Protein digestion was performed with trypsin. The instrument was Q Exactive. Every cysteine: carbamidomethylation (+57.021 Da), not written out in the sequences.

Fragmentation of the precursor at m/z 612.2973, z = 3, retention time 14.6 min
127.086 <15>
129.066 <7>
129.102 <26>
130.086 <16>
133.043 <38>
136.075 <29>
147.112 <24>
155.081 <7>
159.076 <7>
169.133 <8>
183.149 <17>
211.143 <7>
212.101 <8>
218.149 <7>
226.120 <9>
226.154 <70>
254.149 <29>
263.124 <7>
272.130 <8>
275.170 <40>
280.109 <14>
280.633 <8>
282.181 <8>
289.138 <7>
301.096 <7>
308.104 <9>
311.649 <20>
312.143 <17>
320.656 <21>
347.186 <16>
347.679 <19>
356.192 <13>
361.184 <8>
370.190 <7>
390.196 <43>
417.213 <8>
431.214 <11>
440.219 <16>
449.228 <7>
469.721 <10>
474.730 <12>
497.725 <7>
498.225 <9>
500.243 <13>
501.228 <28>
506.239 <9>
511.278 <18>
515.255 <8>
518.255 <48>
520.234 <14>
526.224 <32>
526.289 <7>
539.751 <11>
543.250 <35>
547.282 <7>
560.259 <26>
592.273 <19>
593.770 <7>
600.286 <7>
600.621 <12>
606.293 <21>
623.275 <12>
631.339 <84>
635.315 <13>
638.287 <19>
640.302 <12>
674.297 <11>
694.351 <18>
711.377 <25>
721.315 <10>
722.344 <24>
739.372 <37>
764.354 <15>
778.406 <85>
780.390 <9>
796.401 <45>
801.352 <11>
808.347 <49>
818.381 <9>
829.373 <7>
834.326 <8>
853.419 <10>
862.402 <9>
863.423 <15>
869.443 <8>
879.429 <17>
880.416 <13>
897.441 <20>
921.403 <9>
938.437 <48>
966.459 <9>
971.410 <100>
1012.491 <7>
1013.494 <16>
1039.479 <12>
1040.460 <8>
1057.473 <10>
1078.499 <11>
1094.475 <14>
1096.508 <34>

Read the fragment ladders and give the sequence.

The neutral mass is 1833.870 Da for the 3+ precursor at m/z 612.2973.

y series | from C-terminus | start H2O + H+ (19.018):
y1 147.112: +128.094 = K
y2 218.149: +71.037 = A
y3 275.170: +57.021 = G
y4 390.196: +115.026 = D
y5 518.255: +128.059 = Q
y6 631.339: +113.084 = L/I
y7 778.406: +147.067 = F
y8 938.437: +160.031 = C(+57.02)
y9 1039.479: +101.042 = T
y10 1096.508: +57.029 = G
Delta mass, final y ion to intact peptide (MH+): 738.37 = residues not identified by this step

b series | from N-terminus | start H+ (1.007):
b(n) 543.250: +542.243 = residues not identified by this step
b(n) 640.302: +97.052 = P
b(n) 739.372: +99.070 = V
b(n) 796.401: +57.029 = G
b(n) 897.441: +101.040 = T
b(n) 1057.473: +160.032 = C(+57.02)

The steps fix <gap 542.243>PVGTCFLQDGAK, where a mass stands for residues that they leave open. L stands for leucine or isoleucine, which have the same mass.

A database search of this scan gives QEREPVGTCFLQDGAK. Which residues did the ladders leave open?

QERE accounts for the 542.243 gap (calc. 542.245).
Calculated mass 1833.868 Da; observed 1833.870 Da.

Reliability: 0.99
Labelled peaks: internal GA at 129.066; y_1-H2O at 129.102; y_1-NH3 at 130.086; immonium C(cam) at 133.043; y_1 at 147.112; internal GT at 159.076; y_2 at 218.149; internal PVG at 254.149; b_4-H2O^2 at 263.124; b_4^2 at 272.130; y_3 at 275.170; internal CF-CO at 280.109; internal CF at 308.104; b_5-H2O^2 at 311.649; b_5-NH3^2 at 312.143; b_5^2 at 320.656; b_6-H2O^2 at 361.184; b_6^2 at 370.190; y_4 at 390.196; b_8-H2O^2 at 440.219; b_8^2 at 449.228; y_8^2 at 469.721; y_5-H2O at 500.243; y_5-NH3 at 501.228; a_4 at 515.255; y_5 at 518.255; b_9-H2O^2 at 520.234; b_4-NH3 at 526.224; y_10-H2O^2 at 539.751; b_4 at 543.250; b_10-H2O^2 at 593.770; p-H2O^3 at 606.293; b_5-NH3 at 623.275; y_6 at 631.339; b_5 at 640.302; a_6 at 711.377; b_6-NH3 at 722.344; b_6 at 739.372; y_7 at 778.406; y_14-H2O^2 at 780.390; b_7 at 796.401; a_8 at 869.443; b_8-H2O at 879.429; b_8-NH3 at 880.416; b_8 at 897.441; y_8-NH3 at 921.403; y_8 at 938.437; y_9 at 1039.479; b_9 at 1057.473; y_10-H2O at 1078.499; y_10 at 1096.508